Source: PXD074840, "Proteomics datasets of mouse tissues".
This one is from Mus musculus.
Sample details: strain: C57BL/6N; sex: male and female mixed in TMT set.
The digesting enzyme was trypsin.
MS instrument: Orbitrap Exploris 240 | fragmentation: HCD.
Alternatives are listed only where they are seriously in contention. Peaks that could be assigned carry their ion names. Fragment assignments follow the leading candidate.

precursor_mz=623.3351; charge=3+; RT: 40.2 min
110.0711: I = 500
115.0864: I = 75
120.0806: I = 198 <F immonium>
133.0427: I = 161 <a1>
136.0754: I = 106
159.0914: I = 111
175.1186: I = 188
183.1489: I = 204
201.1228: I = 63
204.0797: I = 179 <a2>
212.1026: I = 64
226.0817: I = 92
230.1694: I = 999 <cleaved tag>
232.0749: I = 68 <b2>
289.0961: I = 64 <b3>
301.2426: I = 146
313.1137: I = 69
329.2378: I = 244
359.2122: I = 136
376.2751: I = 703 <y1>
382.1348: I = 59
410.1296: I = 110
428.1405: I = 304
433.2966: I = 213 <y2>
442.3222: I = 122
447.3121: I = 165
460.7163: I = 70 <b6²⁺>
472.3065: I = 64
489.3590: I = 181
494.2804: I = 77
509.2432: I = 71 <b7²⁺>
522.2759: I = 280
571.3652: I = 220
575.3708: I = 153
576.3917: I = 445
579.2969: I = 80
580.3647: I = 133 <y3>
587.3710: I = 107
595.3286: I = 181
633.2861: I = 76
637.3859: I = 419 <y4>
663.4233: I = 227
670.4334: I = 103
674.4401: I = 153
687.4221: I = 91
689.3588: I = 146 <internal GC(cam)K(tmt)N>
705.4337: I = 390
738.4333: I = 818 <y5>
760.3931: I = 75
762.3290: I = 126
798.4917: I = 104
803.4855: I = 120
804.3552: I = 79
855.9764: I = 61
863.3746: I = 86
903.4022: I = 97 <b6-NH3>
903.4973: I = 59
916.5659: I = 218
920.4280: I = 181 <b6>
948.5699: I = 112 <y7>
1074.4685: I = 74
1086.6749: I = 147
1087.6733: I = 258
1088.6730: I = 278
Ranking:
1) C(cam)AGC(cam)K(tmt)NPITGFGK(tmt), 0.99
Mods: carbamidomethylation on C1, carbamidomethylation on C4, a TMT 6/10/11-plex tag on K5 and a TMT 6/10/11-plex tag on K13; Monoisotopic mass: 1866.9850 Da; Intensity explained: 39%; Bonds covered: 9 of 12; Observed mass: 1866.983 Da